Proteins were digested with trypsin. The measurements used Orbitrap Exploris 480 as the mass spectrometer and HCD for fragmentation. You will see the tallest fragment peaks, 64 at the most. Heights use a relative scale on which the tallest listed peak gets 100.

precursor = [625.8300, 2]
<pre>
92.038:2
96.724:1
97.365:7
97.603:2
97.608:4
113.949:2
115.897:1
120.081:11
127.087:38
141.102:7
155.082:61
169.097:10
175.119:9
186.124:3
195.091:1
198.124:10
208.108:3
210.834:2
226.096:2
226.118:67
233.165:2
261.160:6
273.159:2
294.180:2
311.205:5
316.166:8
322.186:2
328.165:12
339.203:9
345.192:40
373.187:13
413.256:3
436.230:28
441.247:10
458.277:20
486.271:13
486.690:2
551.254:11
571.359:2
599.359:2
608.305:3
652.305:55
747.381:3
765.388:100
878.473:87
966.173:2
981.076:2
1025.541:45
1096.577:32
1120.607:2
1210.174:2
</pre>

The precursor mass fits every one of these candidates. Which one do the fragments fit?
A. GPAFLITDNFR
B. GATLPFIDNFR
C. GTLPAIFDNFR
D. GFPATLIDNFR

Choice A (GPAFLITDNFR). b and y ions with a match: 14 for A, 4 for B, 4 for C and 6 for D.

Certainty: almost certain, 99%
Interpreted peaks:
| m/z | ion |
|---|---|
| 120.08 | imm(F) |
| 127.09 | a(2) |
| 141.10 | internal PA-CO |
| 155.08 | b(2) |
| 169.10 | internal PA |
| 175.12 | y(1) |
| 198.12 | a(3) |
| 208.11 | b(3)-H2O |
| 226.12 | b(3) |
| 233.17 | internal FL-CO |
| 261.16 | internal FL |
| 316.17 | internal PAF |
| 322.19 | y(2) |
| 345.19 | a(4) |
| 373.19 | b(4) |
| 436.23 | y(3) |
| 458.28 | a(5) |
| 486.27 | b(5) |
| 551.25 | y(4) |
| 571.36 | a(6) |
| 599.36 | b(6) |
| 652.31 | y(5) |
| 747.38 | y(6)-H2O |
| 765.39 | y(6) |
| 878.47 | y(7) |
| 1025.54 | y(8) |
| 1096.58 | y(9) |